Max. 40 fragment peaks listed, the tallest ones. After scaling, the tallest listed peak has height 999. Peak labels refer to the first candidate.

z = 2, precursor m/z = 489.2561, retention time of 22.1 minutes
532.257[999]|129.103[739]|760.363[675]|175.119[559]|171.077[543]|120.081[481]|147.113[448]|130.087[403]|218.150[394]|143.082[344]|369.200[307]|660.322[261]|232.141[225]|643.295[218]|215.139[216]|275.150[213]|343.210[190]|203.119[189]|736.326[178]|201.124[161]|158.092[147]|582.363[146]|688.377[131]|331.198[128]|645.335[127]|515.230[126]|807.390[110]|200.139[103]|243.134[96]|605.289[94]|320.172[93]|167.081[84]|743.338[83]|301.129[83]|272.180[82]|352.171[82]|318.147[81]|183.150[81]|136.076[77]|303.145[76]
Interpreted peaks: y1 = 147.113 | y2 = 218.150 | b2 = 320.172 | b4 = 532.257 | b5 = 645.335 | b6 = 760.363 | y1-H2O = 129.103 | y1-NH3 = 130.087 | y2-H2O = 200.139 | y2-NH3 = 201.124 | b2-NH3 = 303.145 | b4-NH3 = 515.230 | b6-NH3 = 743.338 | immonium Y = 136.076
Putative peptide: RYPDLDAK
P(correct): 99%
Modifications: none; Calculated mass: 976.4978 Da; Mass error: -0.2 ppm; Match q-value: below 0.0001; From protein: Aspartate--ammonia ligase (asnA, B4F0D5); Species: Proteus mirabilis

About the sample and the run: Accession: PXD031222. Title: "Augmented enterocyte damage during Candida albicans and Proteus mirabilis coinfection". The study covers Candida albicans and Proteus mirabilis HI4320. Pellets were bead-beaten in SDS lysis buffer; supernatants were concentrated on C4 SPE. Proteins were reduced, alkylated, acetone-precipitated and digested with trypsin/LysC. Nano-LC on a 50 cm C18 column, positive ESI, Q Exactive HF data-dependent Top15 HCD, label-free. Sample conditions: strain: HI4320; medium: KBM cell culture medium; treatment: none (unconditioned medium); time: 5 h. Peptides were generated by digestion with trypsin. The mass spectrometer was Q Exactive HF.